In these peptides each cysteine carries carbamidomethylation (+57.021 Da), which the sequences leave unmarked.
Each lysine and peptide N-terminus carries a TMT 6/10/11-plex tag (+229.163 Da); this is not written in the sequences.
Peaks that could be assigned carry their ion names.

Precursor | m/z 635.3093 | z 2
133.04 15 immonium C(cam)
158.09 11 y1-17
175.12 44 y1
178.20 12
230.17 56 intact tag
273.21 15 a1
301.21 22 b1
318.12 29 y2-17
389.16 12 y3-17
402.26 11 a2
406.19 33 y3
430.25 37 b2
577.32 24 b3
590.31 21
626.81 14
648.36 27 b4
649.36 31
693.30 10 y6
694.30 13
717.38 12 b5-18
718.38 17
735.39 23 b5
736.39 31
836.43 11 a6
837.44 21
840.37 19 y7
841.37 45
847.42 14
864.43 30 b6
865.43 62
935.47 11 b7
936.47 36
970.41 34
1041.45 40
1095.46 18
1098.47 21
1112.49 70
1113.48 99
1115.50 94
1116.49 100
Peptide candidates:
  AEFASEACR | 99%
Chemical formula: C50[13C]4H85N14[15N]O18S
Precursor mass error: +1.4 ppm
Bond coverage: 8 of 8
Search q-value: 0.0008
Source protein: Selenoprotein F (Selenof, Q9ERR7)
Neutral mass: 1268.604 Da
Termini: one end was not made by the enzyme

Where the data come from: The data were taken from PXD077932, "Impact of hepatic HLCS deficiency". Species: Mus musculus. The sample: run type: fraction series; material: liver; genotype: Hlcs floxed; time: 24 h fasted; tmt mix: eGFP-injected control and iCre-injected Hlcs liver knockout; fraction: 12. The peptides come from proteins digested with trypsin. Which instrument and fragmentation? Orbitrap Fusion Lumos and HCD.